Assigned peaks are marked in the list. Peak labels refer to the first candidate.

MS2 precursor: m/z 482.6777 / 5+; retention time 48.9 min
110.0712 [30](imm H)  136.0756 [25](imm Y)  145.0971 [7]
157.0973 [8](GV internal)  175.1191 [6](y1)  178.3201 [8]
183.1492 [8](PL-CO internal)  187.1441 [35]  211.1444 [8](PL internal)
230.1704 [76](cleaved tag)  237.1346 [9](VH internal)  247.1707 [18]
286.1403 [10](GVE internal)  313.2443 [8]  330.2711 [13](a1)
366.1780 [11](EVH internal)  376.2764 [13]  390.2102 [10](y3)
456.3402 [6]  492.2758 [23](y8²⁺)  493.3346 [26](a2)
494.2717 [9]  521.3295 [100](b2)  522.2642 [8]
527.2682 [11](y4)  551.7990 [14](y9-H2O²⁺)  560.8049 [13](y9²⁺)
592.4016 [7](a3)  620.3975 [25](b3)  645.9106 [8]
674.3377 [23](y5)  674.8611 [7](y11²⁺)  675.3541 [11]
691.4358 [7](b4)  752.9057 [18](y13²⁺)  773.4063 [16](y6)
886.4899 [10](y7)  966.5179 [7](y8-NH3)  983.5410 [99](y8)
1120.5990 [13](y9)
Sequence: K(tmt)YVATLGVEVHPLVFHTNR (high)
PTMs: a TMT 6/10/11-plex tag on K1
Molecular formula: C109[13C]4H178N29[15N]O28
Theoretical neutral mass: 2408.3531 Da
Precursor error: -0.4 ppm
Matched intensity: 83%
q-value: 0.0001
Protein's organism: Homo sapiens
Precursor neutral mass: 2408.352 Da

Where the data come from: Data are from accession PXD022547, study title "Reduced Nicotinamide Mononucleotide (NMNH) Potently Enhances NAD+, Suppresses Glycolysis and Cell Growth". Taxonomy: Homo sapiens. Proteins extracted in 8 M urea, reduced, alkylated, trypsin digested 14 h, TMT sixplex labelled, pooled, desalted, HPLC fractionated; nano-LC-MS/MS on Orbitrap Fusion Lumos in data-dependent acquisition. Enzyme: trypsin. How were the spectra acquired? On Orbitrap Fusion Lumos, using HCD.